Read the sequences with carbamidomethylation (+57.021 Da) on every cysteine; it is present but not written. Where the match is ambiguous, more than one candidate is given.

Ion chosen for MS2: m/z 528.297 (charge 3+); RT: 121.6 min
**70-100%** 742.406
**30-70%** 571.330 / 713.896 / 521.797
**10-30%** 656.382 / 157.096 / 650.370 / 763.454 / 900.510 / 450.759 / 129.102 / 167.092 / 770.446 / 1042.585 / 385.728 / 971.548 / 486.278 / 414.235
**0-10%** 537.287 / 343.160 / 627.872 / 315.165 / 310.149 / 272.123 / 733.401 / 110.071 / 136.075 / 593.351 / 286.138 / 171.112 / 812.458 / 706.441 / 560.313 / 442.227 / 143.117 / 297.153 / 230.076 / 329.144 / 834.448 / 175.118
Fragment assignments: 110.07 (immonium H), 175.12 (y1), 230.08 (b3), 315.17 (a4), 343.16 (b4), 414.24 (a5), 442.23 (b5), 571.33 (y10^2), 763.45 (y14^2), 834.45 (b9)
Sequence: GDGLVAAHIIARPHR
Estimated probability: 55%
Could also be: nothing close

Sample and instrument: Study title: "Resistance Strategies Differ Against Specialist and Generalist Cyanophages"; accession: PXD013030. Proteins were cut into peptides with trypsin. Measured on Q Exactive (HCD).